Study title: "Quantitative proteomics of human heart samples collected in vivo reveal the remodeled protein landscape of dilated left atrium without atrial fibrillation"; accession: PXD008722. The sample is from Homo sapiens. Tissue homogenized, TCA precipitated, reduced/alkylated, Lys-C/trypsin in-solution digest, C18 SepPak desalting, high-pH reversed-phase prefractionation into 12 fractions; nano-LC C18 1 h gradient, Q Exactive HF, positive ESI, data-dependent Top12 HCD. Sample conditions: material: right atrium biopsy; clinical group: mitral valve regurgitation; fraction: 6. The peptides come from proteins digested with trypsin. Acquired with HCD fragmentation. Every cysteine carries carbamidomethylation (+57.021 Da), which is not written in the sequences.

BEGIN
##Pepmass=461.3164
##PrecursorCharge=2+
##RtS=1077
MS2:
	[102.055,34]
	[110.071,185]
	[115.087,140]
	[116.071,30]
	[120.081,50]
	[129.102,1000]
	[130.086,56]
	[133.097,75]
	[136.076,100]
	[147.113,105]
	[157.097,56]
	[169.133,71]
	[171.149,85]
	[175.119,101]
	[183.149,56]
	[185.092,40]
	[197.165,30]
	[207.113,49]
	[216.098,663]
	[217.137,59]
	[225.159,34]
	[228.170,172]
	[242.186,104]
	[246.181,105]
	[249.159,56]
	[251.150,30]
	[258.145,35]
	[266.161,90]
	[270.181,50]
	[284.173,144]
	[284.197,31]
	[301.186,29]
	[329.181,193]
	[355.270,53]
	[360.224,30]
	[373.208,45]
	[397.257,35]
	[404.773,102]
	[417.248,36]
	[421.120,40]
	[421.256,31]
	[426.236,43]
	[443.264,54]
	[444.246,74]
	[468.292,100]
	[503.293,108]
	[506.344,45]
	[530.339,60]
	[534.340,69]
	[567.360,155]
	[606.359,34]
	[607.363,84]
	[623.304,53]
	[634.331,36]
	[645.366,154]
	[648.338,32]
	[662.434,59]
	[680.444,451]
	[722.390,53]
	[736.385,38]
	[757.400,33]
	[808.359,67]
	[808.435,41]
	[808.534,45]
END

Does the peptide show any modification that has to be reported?
No.

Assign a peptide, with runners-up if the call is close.
- LKLVALHK	secure

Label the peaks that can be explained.
y1 at 147.113, y2 at 284.173, y3 at 397.257, y4 at 468.292, y5 at 567.360, y6 at 680.444, y7 at 808.534, y7++ at 404.773, b2 at 242.186, b3 at 355.270, y1-H2O at 129.102, y1-NH3 at 130.086, y2-H2O at 266.161, b2-NH3 at 225.159, internal LVA at 284.197, internal VALH at 421.256, imm(H) at 110.071